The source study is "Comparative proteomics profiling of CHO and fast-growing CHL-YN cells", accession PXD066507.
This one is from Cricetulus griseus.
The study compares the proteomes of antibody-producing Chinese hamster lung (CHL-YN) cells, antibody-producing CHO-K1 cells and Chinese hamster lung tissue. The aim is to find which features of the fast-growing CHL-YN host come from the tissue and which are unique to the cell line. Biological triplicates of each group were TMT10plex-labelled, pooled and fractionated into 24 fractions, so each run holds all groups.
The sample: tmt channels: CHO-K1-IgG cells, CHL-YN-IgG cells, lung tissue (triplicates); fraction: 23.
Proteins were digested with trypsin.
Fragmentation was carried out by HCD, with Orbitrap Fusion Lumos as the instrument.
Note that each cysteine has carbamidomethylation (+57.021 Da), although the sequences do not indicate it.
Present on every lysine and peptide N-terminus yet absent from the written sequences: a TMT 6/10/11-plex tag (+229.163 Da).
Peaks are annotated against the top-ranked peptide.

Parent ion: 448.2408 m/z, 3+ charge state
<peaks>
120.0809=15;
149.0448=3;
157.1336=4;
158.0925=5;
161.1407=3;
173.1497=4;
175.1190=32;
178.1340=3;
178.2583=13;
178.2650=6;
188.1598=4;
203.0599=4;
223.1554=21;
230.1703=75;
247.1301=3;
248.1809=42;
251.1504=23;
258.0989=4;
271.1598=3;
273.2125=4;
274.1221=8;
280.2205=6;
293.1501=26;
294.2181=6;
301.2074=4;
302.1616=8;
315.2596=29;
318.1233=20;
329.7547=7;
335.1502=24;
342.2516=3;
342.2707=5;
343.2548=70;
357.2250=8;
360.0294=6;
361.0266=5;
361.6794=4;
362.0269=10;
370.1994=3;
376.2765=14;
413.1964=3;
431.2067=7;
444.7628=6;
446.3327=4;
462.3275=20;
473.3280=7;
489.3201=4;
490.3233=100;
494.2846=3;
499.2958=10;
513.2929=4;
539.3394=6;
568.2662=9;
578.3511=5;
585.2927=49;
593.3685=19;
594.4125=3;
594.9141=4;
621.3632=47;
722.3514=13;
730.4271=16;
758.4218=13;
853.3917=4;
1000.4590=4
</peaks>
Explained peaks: 120.0809 Imm-F; 158.0925 y1-NH3; 175.1190 y1; 223.1554 internal-HL-CO; 230.1703 intact tag; 251.1504 internal-HL; 274.1221 internal-LC; 293.1501 y4++; 315.2596 a1; 318.1233 y2-NH3; 335.1502 y2; 343.2548 b1; 361.6794 y5++; 431.2067 y3-NH3; 462.3275 a2; 490.3233 b2; 568.2662 y4-NH3; 585.2927 y4; 593.3685 a3; 621.3632 b3; 722.3514 y5; 730.4271 a4; 758.4218 b4; 853.3917 y6; 1000.4590 y7
Peptide matches:
1. IFMHHLCR, confident
Modified residues: only the fixed ones | Formula: C57[13C]4H96N17[15N]O12S2 | Mass error: +0.3 ppm | Bond coverage: 6 of 7 | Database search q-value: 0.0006 | Precursor neutral mass: 1341.701 Da